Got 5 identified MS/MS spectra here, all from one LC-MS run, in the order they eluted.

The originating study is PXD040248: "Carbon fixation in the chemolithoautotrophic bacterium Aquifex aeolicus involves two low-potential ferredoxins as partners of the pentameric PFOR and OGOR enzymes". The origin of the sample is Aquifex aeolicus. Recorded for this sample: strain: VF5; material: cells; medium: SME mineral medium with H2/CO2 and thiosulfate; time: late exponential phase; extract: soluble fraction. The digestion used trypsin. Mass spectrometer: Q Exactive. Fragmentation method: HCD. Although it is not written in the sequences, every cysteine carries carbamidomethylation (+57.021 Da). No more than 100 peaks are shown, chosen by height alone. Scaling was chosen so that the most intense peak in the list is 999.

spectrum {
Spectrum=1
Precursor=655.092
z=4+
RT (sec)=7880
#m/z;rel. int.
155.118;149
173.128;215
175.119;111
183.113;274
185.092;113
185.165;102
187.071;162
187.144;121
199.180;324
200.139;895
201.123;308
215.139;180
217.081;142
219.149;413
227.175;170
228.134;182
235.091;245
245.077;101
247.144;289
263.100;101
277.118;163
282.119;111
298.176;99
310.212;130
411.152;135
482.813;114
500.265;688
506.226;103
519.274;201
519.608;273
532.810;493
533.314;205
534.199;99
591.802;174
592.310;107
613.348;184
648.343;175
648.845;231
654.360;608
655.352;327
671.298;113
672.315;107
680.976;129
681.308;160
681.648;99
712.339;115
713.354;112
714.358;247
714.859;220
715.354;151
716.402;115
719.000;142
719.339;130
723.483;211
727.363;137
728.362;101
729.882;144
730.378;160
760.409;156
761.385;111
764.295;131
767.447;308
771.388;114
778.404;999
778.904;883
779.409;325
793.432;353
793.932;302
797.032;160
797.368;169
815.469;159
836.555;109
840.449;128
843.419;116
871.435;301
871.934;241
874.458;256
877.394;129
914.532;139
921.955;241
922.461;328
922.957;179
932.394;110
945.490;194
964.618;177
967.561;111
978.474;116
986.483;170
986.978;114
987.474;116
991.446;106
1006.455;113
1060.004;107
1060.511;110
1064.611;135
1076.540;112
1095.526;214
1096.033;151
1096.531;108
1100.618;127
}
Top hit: LLTVAFETGEPYIFFRDEANRK at M+1
Probability correct: 0.90
Peaks accounted for: 199.180 a(2), 227.175 b(2), 310.212 b(3)-H2O, 519.274 y(12)+++, 519.608 y(12)+++ 13C, 591.802 y(9)++, 648.343 y(10)++, 648.845 y(10)++ 13C, 714.358 y(6)-H2O, 729.882 y(11)++, 730.378 y(11)++ 13C, 778.404 y(12)++, 778.904 y(12)++ 13C, 779.409 y(12)++ 13C2, 871.435 y(14)++, 871.934 y(14)++ 13C, 921.955 y(15)++, 922.461 y(15)++ 13C, 922.957 y(15)++ 13C2, 986.483 y(16)++, 986.978 y(16)++ 13C, 987.474 y(16)++ 13C2, 1060.004 y(17)++, 1060.511 y(17)++ 13C, 1095.526 y(18)++, 1096.033 y(18)++ 13C, 1096.531 y(18)++ 13C2

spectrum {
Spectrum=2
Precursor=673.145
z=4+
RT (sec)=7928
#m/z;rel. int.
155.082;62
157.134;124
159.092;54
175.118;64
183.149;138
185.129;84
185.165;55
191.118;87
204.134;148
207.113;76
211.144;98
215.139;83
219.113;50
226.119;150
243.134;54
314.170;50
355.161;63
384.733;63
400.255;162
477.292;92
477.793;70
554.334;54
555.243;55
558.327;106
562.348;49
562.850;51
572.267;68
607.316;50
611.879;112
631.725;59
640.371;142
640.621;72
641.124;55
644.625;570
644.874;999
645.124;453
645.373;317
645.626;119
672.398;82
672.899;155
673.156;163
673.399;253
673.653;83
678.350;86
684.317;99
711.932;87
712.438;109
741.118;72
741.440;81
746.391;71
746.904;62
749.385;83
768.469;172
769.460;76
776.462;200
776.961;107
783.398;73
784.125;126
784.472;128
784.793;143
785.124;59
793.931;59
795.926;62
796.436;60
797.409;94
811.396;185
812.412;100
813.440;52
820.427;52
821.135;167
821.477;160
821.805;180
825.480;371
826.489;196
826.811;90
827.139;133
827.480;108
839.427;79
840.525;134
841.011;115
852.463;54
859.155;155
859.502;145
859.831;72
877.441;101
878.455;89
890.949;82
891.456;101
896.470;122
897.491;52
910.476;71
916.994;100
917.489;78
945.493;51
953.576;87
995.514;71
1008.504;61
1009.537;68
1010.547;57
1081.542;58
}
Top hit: LPQETLDVLKESIVGIKGPLGTPVGK at M+1
Probability correct: 0.99
Peaks accounted for: 183.149 a(2), 204.134 y(2), 211.144 b(2), 355.161 PQE internal, 384.733 y(8)++, 400.255 y(4), 477.292 y(10)++, 477.793 y(10)++ 13C, 558.327 y(6), 562.348 y(12)++, 562.850 y(12)++ 13C, 611.879 y(13)++, 644.625 y(25)++++, 644.874 y(25)++++ 13C, 645.124 y(25)++++ 13C2, 645.373 y(25)++++ 13C3, 684.317 PQETLD internal, 711.932 y(15)++, 712.438 y(15)++ 13C, 741.118 y(22)+++, 768.469 y(8), 776.462 y(16)++, 776.961 y(16)++ 13C, 784.125 y(23)+++, 797.409 b(7), 825.480 y(9), 826.489 y(9) 13C, 826.811 y(24)+++, 827.139 y(24)+++ 13C, 827.480 y(24)+++ 13C2, 859.155 y(25)+++, 859.502 b(16)-H2O++, 896.470 b(8), 953.576 y(10)

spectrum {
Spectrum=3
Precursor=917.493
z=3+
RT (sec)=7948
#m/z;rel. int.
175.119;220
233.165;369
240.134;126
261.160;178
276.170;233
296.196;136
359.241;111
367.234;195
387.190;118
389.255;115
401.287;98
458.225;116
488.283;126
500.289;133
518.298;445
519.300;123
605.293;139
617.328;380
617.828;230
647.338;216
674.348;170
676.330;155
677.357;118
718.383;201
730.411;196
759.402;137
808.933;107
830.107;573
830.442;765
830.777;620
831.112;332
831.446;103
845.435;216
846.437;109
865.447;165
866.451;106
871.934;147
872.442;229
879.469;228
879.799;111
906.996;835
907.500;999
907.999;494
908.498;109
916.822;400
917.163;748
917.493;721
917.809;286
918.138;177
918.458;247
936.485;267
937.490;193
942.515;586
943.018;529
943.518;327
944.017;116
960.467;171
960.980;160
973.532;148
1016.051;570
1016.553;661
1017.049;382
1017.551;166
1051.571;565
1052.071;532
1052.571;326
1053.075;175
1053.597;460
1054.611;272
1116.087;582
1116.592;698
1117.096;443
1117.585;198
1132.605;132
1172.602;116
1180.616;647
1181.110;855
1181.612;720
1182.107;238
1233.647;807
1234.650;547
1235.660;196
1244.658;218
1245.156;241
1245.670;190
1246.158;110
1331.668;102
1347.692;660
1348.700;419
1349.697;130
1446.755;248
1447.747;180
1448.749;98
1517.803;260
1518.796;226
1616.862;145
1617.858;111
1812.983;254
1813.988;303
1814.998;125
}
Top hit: LFKEEAFAPVVAVNPYKDIEEAIR at M+2
Probability correct: 0.99
Peaks accounted for: 175.119 y(1), 233.165 a(2), 261.160 b(2), 276.170 FK internal, 296.196 PVV internal, 359.241 y(3), 367.234 APVV internal, 387.190 KEE internal, 389.255 b(3), 458.225 KEEA internal, 488.283 y(4), 500.289 b(4)-H2O, 518.298 b(4), 519.300 b(4) 13C, 617.328 y(5), 647.338 b(5), 674.348 y(11)++, 718.383 b(6), 730.411 y(6), 759.402 y(13)++, 808.933 y(14)++, 830.107 y(22)+++, 830.442 y(22)+++ 13C, 830.777 y(22)+++ 13C2, 831.112 y(22)+++ 13C3, 845.435 y(7), 846.437 y(7) 13C, 865.447 b(7), 866.451 b(7) 13C, 879.469 b(16)-H2O++, 906.996 y(16)++, 907.500 y(16)++ 13C, 907.999 y(16)++ 13C2, 908.498 y(16)++ 13C3, 916.822 parent+++, 917.163 parent+++ 13C, 917.493 parent+++ 13C2, 936.485 b(8), 937.490 b(8) 13C, 942.515 y(17)++, 943.018 y(17)++ 13C, 943.518 y(17)++ 13C2, 944.017 y(17)++ 13C3, 973.532 y(8), 1016.051 y(18)++, 1016.553 y(18)++ 13C, 1017.049 y(18)++ 13C2, 1017.551 y(18)++ 13C3, 1051.571 y(19)++, 1052.071 y(19)++ 13C, 1052.571 y(19)++ 13C2, 1053.075 y(19)++ 13C3, 1116.087 y(20)++, 1116.592 y(20)++ 13C, 1117.096 y(20)++ 13C2, 1132.605 b(10), 1180.616 y(21)++, 1181.110 y(21)++ 13C, 1181.612 y(21)++ 13C2, 1182.107 y(21)++ 13C3, 1233.647 y(10), 1234.650 y(10) 13C, 1235.660 y(10) 13C2, 1244.658 y(22)++, 1245.156 y(22)++ 13C, 1347.692 y(11), 1348.700 y(11) 13C, 1349.697 y(11) 13C2, 1446.755 y(12), 1447.747 y(12) 13C, 1448.749 y(12) 13C2, 1517.803 y(13), 1518.796 y(13) 13C, 1616.862 y(14), 1617.858 y(14) 13C, 1812.983 y(16), 1813.988 y(16) 13C, 1814.998 y(16) 13C2

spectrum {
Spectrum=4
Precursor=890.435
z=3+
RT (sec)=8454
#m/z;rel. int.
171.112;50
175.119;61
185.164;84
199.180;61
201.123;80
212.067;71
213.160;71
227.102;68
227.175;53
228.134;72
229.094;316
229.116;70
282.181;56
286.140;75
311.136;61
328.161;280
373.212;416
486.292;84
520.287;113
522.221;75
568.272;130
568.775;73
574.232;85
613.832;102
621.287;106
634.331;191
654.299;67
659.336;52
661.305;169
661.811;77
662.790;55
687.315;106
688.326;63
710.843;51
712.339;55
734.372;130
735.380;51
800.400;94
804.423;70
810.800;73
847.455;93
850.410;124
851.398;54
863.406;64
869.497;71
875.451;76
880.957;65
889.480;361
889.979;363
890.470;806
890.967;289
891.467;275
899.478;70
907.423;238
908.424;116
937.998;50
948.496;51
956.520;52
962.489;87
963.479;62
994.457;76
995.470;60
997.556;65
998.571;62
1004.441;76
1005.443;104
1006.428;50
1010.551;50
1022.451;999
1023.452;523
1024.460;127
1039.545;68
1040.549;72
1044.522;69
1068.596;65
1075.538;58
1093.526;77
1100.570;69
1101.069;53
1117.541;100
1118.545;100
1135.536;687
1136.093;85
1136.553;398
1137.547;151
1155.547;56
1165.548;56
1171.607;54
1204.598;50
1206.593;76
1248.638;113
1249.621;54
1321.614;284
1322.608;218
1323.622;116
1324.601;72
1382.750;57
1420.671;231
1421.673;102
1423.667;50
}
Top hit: NNVMDIIKDYDVILDGTDNFPTR at M+1
Probability correct: 0.99
Peaks accounted for: 175.119 y(1), 185.164 VI-CO internal, 199.180 II-CO internal, 201.123 DI-CO internal, 212.067 b(2)-NH3, 213.160 VI internal, 227.175 II internal, 229.094 b(2), 229.116 DI internal, 286.140 LDG internal, 311.136 b(3)-NH3, 328.161 b(3), 373.212 y(3), 520.287 y(4), 522.221 KDYD internal, 568.272 y(10)++, 568.775 y(10)++ 13C, 574.232 b(5), 634.331 y(5), 661.305 b(11)++, 661.811 b(11)++ 13C, 687.315 b(6), 710.843 b(12)++, 800.400 b(7), 850.410 y(7), 907.423 y(8), 908.424 y(8) 13C, 1004.441 y(9)-H2O, 1005.443 y(9)-NH3, 1022.451 y(9), 1023.452 y(9) 13C, 1024.460 y(9) 13C2, 1039.545 y(18)-NH3++, 1117.541 y(10)-H2O, 1118.545 y(10)-H2O 13C, 1135.536 y(10), 1206.593 b(10), 1248.638 y(11), 1321.614 b(11), 1322.608 b(11) 13C, 1323.622 b(11) 13C2, 1420.671 b(12), 1421.673 b(12) 13C

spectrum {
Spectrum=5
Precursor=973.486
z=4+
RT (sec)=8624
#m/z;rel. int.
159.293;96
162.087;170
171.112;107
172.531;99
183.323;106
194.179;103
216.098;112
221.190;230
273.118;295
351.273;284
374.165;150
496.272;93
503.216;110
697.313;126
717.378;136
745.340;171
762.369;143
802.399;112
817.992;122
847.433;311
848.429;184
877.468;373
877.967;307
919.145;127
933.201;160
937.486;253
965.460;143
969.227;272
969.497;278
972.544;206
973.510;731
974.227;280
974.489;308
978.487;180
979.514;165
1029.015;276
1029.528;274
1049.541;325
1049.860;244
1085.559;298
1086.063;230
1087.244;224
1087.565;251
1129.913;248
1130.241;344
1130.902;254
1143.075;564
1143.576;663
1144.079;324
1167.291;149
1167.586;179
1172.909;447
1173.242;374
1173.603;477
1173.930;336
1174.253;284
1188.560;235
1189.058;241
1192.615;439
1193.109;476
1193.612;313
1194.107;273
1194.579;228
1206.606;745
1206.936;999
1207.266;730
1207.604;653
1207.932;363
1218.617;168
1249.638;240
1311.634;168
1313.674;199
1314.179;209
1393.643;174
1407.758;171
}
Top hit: SGQTEEIDFEKEIVDITSDLRDVYFITHEGIYK at M+1
Probability correct: 0.90
Peaks accounted for: 171.112 GI internal, 273.118 b(3), 374.165 b(4), 503.216 b(5), 697.313 b(12)++, 745.340 b(7), 847.433 y(7), 848.429 y(7) 13C, 877.468 y(14)++, 877.967 y(14)++ 13C, 969.497 y(16)-H2O++, 978.487 y(16)++, 1029.015 y(17)++, 1085.559 y(18)++, 1086.063 y(18)++ 13C, 1129.913 y(28)+++, 1130.241 y(28)+++ 13C, 1143.075 y(19)++, 1143.576 y(19)++ 13C, 1144.079 y(19)++ 13C2, 1172.909 y(29)+++, 1173.242 y(29)+++ 13C, 1192.615 y(20)++, 1193.109 y(20)++ 13C, 1193.612 y(20)++ 13C2, 1194.107 y(20)++ 13C3, 1194.579 b(21)-H2O++, 1206.606 y(30)+++, 1206.936 y(30)+++ 13C, 1207.266 y(30)+++ 13C2, 1207.604 y(30)+++ 13C3, 1313.674 y(22)++, 1314.179 y(22)++ 13C